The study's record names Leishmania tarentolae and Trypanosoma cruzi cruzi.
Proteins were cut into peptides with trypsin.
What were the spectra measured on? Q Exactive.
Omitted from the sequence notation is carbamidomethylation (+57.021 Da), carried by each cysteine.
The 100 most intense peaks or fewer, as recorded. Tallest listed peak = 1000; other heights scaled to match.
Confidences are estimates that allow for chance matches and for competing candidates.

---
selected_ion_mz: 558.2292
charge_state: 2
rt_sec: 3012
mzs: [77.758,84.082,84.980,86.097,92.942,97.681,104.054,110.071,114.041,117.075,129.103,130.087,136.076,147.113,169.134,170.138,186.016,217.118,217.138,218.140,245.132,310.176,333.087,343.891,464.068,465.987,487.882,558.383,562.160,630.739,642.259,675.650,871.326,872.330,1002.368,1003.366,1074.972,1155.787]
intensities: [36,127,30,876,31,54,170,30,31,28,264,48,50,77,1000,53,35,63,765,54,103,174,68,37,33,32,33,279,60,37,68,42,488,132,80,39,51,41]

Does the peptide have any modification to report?
Nope.

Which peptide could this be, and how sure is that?
- LMGGDCGDYK - 0.99

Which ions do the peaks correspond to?
147.113 is y1; 310.176 is y2; 642.259 is y5; 871.326 is y8; 1002.368 is y9; 245.132 is b2; 129.103 is y1-18; 130.087 is y1-17; 217.138 is a2; 333.087 is int. GDC; 84.082 is immonium K-17; 86.097 is immonium L/I; 104.054 is immonium M; 136.076 is immonium Y; 218.140 is a2 isotope; 872.330 is y8 isotope; 1003.366 is y9 isotope

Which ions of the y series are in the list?
y1, y2, y5, y8 and y9.

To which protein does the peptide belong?
Uncharacterized protein (LtaPh_2800100, A0A640KJM6, Leishmania tarentolae), residues 465 to 474.